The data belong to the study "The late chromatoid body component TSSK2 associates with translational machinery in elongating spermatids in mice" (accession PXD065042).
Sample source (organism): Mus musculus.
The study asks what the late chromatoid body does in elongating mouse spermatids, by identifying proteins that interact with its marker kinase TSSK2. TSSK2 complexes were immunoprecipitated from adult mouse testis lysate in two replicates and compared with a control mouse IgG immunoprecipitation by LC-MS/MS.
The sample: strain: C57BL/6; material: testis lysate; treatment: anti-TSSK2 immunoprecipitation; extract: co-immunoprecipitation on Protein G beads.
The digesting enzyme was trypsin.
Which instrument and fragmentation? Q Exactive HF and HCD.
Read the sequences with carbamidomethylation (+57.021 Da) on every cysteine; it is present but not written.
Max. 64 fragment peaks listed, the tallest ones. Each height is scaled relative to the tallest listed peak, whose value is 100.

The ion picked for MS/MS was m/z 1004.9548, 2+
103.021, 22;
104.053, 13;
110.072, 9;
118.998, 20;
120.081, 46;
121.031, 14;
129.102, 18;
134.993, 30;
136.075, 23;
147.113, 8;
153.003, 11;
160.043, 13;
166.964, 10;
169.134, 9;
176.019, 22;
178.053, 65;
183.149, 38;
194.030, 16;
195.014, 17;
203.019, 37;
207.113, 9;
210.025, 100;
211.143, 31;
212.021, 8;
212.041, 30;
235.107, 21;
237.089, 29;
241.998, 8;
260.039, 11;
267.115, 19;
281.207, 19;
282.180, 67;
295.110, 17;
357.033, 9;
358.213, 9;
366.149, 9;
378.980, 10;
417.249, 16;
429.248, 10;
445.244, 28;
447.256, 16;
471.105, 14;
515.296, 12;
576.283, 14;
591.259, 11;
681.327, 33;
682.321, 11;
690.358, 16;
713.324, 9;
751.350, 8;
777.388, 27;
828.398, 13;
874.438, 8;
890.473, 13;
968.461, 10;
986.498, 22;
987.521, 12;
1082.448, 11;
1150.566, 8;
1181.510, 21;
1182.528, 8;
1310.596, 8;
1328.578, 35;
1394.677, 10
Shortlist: {"LSCKDFDSEVFPIAYMS": 0.85}
Modifications: only the fixed ones
Theoretical neutral mass: 2007.8958 Da
Mass error: -0.4 ppm
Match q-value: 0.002
Protein match: Immunoglobulin heavy variable V15-2 (Ighv15-2, A0A0A6YX72)
Position in protein: 39-55
Protein's organism: Mus musculus
Order taken from the database: L1-F6, D7-E9, I13-Y15, M16-S17
Explained peaks: M immonium (104.053), F immonium (120.081), Y immonium (136.075), y2 (237.089), int PIA (282.180), int FPI (358.213), int AYM (366.149), int FPIA (429.248), int PIAY (445.244), int PIAYM (576.283), b10++ (591.259), y6 (681.327), b12++ (713.324), b6 (751.350), y7 (828.398), b9 (1082.448), b10 (1181.510), b11 (1328.578)